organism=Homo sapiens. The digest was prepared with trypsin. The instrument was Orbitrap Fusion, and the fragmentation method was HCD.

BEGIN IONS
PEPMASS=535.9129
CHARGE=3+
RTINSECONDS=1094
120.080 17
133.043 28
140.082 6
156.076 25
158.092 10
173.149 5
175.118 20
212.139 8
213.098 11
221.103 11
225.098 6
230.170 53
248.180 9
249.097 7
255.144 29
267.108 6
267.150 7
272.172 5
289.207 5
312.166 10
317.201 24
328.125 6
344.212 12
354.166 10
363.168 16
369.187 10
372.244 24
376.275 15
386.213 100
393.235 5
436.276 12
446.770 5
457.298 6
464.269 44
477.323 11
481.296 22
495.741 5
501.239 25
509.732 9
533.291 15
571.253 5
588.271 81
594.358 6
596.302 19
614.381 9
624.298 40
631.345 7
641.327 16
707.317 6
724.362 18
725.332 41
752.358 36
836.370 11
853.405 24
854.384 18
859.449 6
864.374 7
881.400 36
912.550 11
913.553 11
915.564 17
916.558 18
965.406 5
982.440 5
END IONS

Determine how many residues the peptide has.
The peptide is 12 residues long.

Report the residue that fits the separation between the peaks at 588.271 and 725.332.
The gap amounts to 137.061; the matching residue is histidine (H) at residue mass 137.059.

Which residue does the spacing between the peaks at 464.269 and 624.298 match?
A gap of 160.029 fits cysteine (C) with carbamidomethylation, residue mass 160.031.

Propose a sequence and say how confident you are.
(tmt)-SFC(cam)QEHSDGGPR [99%]

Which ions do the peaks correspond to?
120.080: Imm-F; 133.043: Imm-C(cam); 158.092: y1-17; 175.118: y1; 225.098: internal-HS; 230.170: tag ion; 249.097: internal-EH-18; 255.144: y2-17; 267.108: internal-EH; 272.172: y2; 289.207: a1; 312.166: y3-17; 317.201: b1; 354.166: y7-18^2; 363.168: y7^2; 369.187: y4-17; 386.213: y4; 436.276: a2; 464.269: b2; 501.239: y5; 509.732: b6^2; 588.271: y6; 596.302: a3; 624.298: b3; 707.317: y7-18; 724.362: a4; 725.332: y7; 752.358: b4; 836.370: y8-18; 853.405: a5; 864.374: b5-17; 881.400: b5; 965.406: y9-17; 982.440: y9

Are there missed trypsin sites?
None were missed.

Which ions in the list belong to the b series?
b1, b2, b3, b4, b5 and b6.